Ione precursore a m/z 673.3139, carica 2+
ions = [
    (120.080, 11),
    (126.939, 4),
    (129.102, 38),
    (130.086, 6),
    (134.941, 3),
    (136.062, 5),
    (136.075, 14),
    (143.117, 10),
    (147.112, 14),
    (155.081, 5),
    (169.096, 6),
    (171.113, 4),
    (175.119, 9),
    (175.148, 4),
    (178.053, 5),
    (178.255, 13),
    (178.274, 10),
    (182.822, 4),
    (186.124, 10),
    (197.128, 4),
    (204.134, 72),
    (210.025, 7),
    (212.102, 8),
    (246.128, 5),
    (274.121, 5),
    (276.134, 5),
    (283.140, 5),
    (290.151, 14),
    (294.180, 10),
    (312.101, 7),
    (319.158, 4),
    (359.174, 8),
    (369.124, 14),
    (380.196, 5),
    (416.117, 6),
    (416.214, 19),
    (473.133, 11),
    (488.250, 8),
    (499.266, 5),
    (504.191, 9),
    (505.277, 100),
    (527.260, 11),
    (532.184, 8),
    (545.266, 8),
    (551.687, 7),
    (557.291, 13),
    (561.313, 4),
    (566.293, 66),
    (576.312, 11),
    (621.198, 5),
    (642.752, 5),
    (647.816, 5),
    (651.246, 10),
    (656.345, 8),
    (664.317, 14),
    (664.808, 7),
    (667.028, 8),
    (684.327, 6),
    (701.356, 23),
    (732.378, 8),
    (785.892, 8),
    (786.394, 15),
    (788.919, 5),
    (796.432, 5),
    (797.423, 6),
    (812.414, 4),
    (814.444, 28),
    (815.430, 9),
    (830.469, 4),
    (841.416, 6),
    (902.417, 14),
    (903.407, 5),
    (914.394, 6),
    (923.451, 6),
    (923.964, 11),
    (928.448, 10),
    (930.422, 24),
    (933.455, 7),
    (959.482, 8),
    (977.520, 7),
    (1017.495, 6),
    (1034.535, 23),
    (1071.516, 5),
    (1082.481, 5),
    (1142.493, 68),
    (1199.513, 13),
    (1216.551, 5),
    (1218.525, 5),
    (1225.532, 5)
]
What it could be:
  C[+39.9949]APGYIREPDGK: 75%
Peak assignments: 129.102 (y1-H2O), 130.086 (y1-NH3), 136.075 (Imm-Y), 147.112 (y1), 155.081 (int(PG)), 169.096 (int(AP)), 186.124 (y2-H2O), 204.134 (y2), 312.101 (b3), 319.158 (y3), 369.124 (b4), 416.214 (y4), 504.191 (a5), 532.184 (b5), 545.266 (y5), 557.291 (y10-H2O++), 566.293 (y10++), 664.317 (precursor-H2O++), 664.808 (precursor-NH3++), 684.327 (y6-NH3), 701.356 (y6), 796.432 (y7-H2O), 797.423 (y7-NH3), 814.444 (y7), 902.417 (a8), 930.422 (b8), 959.482 (y8-H2O), 977.520 (y8), 1017.495 (y9-NH3), 1034.535 (y9), 1142.493 (b10), 1199.513 (b11)

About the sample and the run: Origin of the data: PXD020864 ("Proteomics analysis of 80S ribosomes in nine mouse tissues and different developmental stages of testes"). The biological source of the sample is Mus musculus. The sample: material: kidney; time: adult; extract: 80S ribosome (monosome) proteins. Proteolysis was carried out with trypsin. Acquisition details: instrument Orbitrap Fusion Lumos, fragmentation HCD.